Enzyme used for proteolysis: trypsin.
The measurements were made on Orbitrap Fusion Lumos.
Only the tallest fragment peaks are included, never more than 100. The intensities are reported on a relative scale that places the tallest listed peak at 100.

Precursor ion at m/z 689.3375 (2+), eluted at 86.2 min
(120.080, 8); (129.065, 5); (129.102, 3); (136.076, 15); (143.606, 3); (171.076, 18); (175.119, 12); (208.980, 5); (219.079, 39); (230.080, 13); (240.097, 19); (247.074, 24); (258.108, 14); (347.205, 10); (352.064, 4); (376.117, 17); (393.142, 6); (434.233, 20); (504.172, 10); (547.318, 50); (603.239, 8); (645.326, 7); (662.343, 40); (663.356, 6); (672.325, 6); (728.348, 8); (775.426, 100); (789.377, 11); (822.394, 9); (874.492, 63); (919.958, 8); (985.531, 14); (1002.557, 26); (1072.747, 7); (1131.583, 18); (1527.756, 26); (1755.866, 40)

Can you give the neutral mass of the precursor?
1376.660 Da = 2 × (m/z − 1.00728).

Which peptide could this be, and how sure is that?
DMEQVLDLSATR (almost certain, 99%)

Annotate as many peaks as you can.
175.119 y1; 219.079 a2; 240.097 int(EQ-H2O); 247.074 b2; 258.108 int(EQ); 347.205 y3; 376.117 b3; 434.233 y4; 504.172 b4; 547.318 y5; 603.239 b5; 645.326 y6-NH3; 662.343 y6; 775.426 y7; 874.492 y8; 985.531 y9-NH3; 1002.557 y9; 1131.583 y10

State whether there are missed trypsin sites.
None were missed.

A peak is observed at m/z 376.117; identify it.
Ion b3 is the peak at m/z 376.117: the first 3 residues (DME), charge 1+.